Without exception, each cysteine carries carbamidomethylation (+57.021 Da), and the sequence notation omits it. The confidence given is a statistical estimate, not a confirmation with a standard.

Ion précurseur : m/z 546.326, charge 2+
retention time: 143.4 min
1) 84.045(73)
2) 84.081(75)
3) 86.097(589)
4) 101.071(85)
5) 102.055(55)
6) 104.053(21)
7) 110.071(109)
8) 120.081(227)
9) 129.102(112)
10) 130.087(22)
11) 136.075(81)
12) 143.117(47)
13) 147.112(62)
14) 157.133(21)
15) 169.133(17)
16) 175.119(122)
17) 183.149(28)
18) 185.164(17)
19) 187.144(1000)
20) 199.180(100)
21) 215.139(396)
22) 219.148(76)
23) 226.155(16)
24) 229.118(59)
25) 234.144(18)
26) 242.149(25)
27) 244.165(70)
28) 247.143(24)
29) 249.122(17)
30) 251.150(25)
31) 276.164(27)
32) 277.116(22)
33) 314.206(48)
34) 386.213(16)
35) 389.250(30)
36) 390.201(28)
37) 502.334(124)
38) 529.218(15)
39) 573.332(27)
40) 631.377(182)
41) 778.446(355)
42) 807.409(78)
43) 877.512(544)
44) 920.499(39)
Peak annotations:
ion	m/z
y1	175.119
y2	276.164
y3	389.250
y4	502.334
y5	631.377
y6	778.446
y7	877.512
b2	215.139
b3	314.206
a2	187.144
internal-VF-CO	219.148
internal-VF	247.143
internal-FE-CO	249.122
internal-FE	277.116
internal-FEL	390.201
Imm-E-H2O	84.045
Imm-L/I	86.097
Imm-E	102.055
Imm-F	120.081
Plausible peptides:
#1 TIVFELLTR (almost certain)
PTMs: none
Formula: C51H86N12O14
Matched intensity: 77%
Bonds covered: 7 of 8
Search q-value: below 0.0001
Taxon: Mus musculus
Measured neutral mass: 1090.637 Da

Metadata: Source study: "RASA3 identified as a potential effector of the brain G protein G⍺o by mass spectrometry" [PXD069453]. Organism(s): Mus musculus. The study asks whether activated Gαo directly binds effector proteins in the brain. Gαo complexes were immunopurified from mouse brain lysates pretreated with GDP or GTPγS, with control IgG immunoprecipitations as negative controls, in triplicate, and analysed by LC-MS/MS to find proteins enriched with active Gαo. Sample conditions: material: whole brain lysate immunoprecipitate; treatment: anti-Gαo IP, GTPγS; dose: 100 µM nucleotide; extract: gel plug in-gel tryptic digest. Protease: trypsin. Instrument for these spectra: Q Exactive Plus.